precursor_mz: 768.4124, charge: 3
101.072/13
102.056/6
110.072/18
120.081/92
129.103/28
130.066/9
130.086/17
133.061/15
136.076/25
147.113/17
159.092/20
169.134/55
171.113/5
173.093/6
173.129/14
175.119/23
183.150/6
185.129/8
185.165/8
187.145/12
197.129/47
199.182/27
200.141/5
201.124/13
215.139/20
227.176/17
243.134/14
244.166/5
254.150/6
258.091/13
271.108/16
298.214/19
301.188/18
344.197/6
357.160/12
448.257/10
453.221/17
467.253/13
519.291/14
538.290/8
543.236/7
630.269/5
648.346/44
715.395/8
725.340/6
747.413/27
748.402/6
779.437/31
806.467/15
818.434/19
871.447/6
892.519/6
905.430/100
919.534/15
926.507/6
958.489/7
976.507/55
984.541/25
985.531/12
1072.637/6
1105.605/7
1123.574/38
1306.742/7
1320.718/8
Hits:
1. KLPC(cam)VWSIPVFGTAVEAFGPK (0.99)
Mods: carbamidomethylation on C4 | Molecular formula: C110H167N25O27S | Backbone bonds with an ion: 12 of 20 | From protein: Folate transporter, putative (Tb08.10J17.790, Q580Y5) | Protein's organism: Trypanosoma brucei
Peak identities: 120.08 -> F immonium, 976.51 -> y10, 648.35 -> y6, 1123.57 -> y11, 129.10 -> y1-H2O, 747.41 -> y7, 984.54 -> b8, 159.09 -> W immonium, 818.43 -> y8, 301.19 -> y3, 130.09 -> y1-NH3, 147.11 -> y1, 519.29 -> y5, 357.16 -> internal-PC(cam)V, 448.26 -> y4, 543.24 -> internal-PC(cam)VW, 958.49 -> y10-H2O, 344.20 -> internal-PVF, 871.45 -> b7, 102.06 -> E immonium, 630.27 -> internal-PC(cam)VWS, 244.17 -> y2

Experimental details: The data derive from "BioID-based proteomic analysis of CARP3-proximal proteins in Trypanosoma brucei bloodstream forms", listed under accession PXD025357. The specimen is from Trypanosoma brucei. Experimental condition: material: cells; time: bloodstream form. Proteins were subjected to digestion with trypsin. Instrument used: Q Exactive. Charge deconvolution was applied to those fragments whose charge was readable.